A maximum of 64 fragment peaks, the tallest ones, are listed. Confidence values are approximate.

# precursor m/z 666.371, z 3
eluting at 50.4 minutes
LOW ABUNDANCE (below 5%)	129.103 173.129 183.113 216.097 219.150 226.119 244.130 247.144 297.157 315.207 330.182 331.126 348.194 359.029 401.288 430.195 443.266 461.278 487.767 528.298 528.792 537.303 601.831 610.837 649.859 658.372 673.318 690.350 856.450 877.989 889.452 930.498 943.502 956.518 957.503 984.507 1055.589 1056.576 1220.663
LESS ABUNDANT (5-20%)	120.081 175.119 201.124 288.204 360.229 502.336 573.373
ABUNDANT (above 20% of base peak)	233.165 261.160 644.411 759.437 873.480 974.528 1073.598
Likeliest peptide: [+42.0106]-NHLEKLFVTNDAATILR
Match confidence: probable, 90%
Chemical formula: C89H145N25O27; Monoisotopic mass: 1996.0742 Da; From protein: T-complex protein 1 subunit theta (CCT8, P50990); Protein positions: 58-74; Organism: Homo sapiens; Residues the ladder does not order: N1-L6
Ions assigned: 120.081 [immonium F], 173.129 [internal VT-28], 175.119 [y1], 183.113 [internal VT-18], 201.124 [internal VT], 216.097 [internal TN], 219.150 [internal FV-28], 226.119 [internal AAT-18], 233.165 [internal LF-28], 244.130 [internal AAT], 247.144 [internal FV], 261.160 [internal LF], 288.204 [y2], 330.182 [internal FVT-18], 331.126 [internal TND], 348.194 [internal FVT], 360.229 [internal LFV], 401.288 [y3], 430.195 [internal VTND], 461.278 [internal LFVT], 487.767 [y9^2], 502.336 [y4], 528.298 [y10-18^2], 528.792 [y10-17^2], 537.303 [y10^2], 573.373 [y5], 601.831 [y11-18^2], 610.837 [y11^2], 644.411 [y6], 658.372 [y12-18^2], 759.437 [y7], 856.450 [y8-17], 873.480 [y8], 956.518 [y9-18], 957.503 [y9-17], 974.528 [y9], 1055.589 [y10-18], 1056.576 [y10-17], 1073.598 [y10], 1220.663 [y11]

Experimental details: organism=Homo sapiens. Which fragmentation method? HCD.